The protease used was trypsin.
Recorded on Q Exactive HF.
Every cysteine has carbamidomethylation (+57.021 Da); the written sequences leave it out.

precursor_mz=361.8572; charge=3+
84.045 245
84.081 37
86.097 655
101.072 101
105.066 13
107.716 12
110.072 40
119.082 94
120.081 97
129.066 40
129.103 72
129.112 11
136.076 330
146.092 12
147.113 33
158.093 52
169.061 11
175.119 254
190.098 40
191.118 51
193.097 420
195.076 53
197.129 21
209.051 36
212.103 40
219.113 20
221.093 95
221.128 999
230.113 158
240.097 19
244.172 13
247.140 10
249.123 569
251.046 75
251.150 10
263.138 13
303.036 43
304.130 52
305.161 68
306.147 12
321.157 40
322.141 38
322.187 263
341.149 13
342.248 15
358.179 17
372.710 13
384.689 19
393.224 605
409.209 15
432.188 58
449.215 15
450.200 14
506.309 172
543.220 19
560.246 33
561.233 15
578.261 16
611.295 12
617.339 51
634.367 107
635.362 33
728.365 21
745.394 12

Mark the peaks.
{"y(1) +R": 175.119, "y(2) +F": 322.187, "y(3) +A": 393.224, "y(4) +L": 506.309, "y(5) +Q": 634.367, "b(2) +GY": 221.093, "b(3) +T": 322.141, "b(4) +Q": 450.200, "b(5) +Q": 578.261, "y(1)-NH3": 158.093, "y(2)-NH3": 305.161, "y(5)-NH3": 617.339, "y(6)-NH3": 745.394, "b(3)-H2O": 304.130, "b(4)-H2O": 432.188, "b(5)-H2O": 560.246, "b(5)-NH3": 561.233, "a(2)": 193.097, "internal AF-CO": 191.118, "internal TQ-H2O": 212.103, "internal AF": 219.113, "internal TQ": 230.113, "Imm-Q-NH3": 84.045, "Imm-L/I": 86.097, "Imm-Q": 101.072, "Imm-F": 120.081, "Imm-Y": 136.076}

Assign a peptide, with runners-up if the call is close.
GYTQQLAFR
Probability: 0.99

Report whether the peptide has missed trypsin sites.
None were missed.

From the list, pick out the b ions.
b2, b3, b4 and b5.

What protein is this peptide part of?
Complement C3 (C3, P01024), residues 1052 to 1060 (other genes whose proteins hold it: 1).